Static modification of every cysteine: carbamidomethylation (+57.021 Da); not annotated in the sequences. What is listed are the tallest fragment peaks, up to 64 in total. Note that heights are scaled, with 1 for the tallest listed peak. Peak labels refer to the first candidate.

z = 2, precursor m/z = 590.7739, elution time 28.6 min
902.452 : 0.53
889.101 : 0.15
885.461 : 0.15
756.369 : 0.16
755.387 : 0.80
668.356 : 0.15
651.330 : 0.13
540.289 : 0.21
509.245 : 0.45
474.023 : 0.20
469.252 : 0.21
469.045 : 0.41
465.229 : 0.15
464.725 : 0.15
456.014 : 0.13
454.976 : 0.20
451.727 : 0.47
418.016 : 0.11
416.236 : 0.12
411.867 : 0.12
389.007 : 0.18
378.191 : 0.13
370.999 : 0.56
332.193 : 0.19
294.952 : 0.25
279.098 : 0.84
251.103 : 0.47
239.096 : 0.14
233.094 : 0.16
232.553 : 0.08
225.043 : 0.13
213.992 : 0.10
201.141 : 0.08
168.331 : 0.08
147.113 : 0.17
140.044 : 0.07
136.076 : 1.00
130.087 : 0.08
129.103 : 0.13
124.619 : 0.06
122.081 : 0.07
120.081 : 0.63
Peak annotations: 120.081 -> imm. F, 129.103 -> y1-H2O, 130.087 -> y1-NH3, 136.076 -> imm. Y, 147.113 -> y1, 251.103 -> a2, 279.098 -> b2, 332.193 -> y3, 378.191 -> y7 2+, 451.727 -> y8 2+, 469.252 -> y4, 509.245 -> y9 2+, 540.289 -> y5, 668.356 -> y6, 755.387 -> y7, 902.452 -> y8
Candidate sequences: {"YDFSQAHNAK": 0.99}
PTMs: none
Chemical formula: C52H73N15O17
Monoisotopic mass: 1179.5309 Da
Precursor error: +2.0 ppm
Share of listed intensity explained: 61%
Bond coverage: 8 of 9
Species: Homo sapiens
Order taken from the database: N8-A9

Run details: Sample from Homo sapiens. Fragmentation used: HCD.